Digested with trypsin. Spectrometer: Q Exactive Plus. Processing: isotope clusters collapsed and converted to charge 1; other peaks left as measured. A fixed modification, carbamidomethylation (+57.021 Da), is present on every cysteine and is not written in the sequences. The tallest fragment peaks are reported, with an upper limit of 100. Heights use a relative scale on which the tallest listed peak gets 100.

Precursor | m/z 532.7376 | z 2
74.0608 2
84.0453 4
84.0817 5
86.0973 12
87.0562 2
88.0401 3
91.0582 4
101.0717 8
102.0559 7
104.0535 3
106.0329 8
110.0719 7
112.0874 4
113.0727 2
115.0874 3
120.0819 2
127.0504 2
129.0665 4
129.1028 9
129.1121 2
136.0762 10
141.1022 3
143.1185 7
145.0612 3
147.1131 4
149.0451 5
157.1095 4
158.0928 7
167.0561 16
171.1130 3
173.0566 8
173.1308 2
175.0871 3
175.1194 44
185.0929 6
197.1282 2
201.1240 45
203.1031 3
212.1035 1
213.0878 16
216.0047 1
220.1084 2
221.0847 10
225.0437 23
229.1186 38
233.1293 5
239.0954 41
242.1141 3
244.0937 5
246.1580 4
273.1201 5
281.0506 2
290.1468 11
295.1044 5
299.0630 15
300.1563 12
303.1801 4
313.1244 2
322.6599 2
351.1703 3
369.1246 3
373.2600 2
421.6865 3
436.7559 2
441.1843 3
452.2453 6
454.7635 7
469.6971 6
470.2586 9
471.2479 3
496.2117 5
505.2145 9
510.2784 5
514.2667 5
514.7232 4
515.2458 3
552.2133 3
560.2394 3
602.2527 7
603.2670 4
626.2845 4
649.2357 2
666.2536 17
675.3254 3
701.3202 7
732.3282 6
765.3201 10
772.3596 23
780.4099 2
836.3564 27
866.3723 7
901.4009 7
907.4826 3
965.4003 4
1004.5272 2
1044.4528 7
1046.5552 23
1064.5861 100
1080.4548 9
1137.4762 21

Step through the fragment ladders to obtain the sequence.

The 2+ precursor ion, m/z 532.7376, has neutral mass 1063.461 Da.

From a start of water plus a proton (19.018), the y ions read from the C-terminal end:
y1 175.1194: +156.1016 = R
y2 290.1468: +115.0274 = D
y4 552.2133: +262.0665 = tentatively D + M(+15.99), or M + M, order unknown
y5 666.2536: +114.0403 = N
y6 765.3201: +99.0665 = V
y7 836.3564: +71.0363 = A
y8 965.4003: +129.0439 = E
What is left from the last y ion to MH+: 99.07 = V

b series, read from the N-terminus, beginning at a proton (1.007):
b2 229.1186: +228.1113 = tentatively D + L/I, or E + V, or M + P, order unknown
b3 300.1563: +71.0377 = A

Reading, N- to C-terminus: VEAVN[262.0665]DR (unresolved stretches are given as masses).

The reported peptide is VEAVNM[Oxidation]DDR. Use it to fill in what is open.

The gap of 262.0665 is M[Oxidation]D, calculated 262.062.
Total: 1063.460 Da calculated, 1063.461 Da from the precursor.

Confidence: confident
Fragment annotation: 84.0453 is E-18 immonium; 87.0562 is N immonium; 88.0401 is D immonium; 102.0559 is E immonium; 104.0535 is M immonium; 112.0874 is R-17 immonium; 129.1121 is R immonium; 157.1095 is y1-18; 158.0928 is y1-17; 175.1194 is y1; 201.1240 is a2; 229.1186 is b2; 273.1201 is y2-17; 290.1468 is y2; 300.1563 is b3; 552.2133 is y4; 602.2527 is y5-64; 666.2536 is y5; 701.3202 is y6-64; 765.3201 is y6; 772.3596 is y7-64; 836.3564 is y7; 901.4009 is y8-64; 965.4003 is y8